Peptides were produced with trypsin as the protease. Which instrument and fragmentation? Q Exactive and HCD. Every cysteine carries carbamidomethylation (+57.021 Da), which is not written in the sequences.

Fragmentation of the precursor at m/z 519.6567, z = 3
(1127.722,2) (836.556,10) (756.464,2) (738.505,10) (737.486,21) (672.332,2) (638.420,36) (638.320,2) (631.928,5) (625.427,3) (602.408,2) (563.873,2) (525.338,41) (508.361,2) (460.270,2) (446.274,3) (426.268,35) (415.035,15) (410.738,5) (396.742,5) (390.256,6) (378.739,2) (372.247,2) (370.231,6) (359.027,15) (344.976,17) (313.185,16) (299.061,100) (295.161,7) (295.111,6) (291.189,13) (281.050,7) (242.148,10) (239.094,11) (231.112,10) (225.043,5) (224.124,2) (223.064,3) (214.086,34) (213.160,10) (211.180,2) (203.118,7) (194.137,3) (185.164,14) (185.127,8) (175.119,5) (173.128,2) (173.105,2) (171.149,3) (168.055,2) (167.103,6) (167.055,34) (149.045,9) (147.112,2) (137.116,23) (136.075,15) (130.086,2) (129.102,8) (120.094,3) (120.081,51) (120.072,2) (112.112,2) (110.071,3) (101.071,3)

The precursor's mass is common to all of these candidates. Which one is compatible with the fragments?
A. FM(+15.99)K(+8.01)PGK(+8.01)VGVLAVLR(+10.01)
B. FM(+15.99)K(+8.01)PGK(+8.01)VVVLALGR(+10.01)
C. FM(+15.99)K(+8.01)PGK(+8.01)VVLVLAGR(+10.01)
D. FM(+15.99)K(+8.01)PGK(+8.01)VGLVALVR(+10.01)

FM(+15.99)K(+8.01)PGK(+8.01)VVLVLAGR(+10.01), listed as C.

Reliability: secure
Peaks accounted for: 120.081: immonium F, 185.127: y(1), 231.112: b(2)-CH4SO, 242.148: y(2), 291.189: K(+8.01)PG internal, 295.111: b(2), 313.185: y(3), 390.256: PGK(+8.01)V internal, 410.738: b(7)^2, 426.268: y(4), 460.270: b(8)^2, 525.338: y(5), 563.873: y(11)^2, 602.408: PGK(+8.01)VVL internal, 631.928: y(12)^2, 638.420: y(6), 737.486: y(7), 836.556: y(8)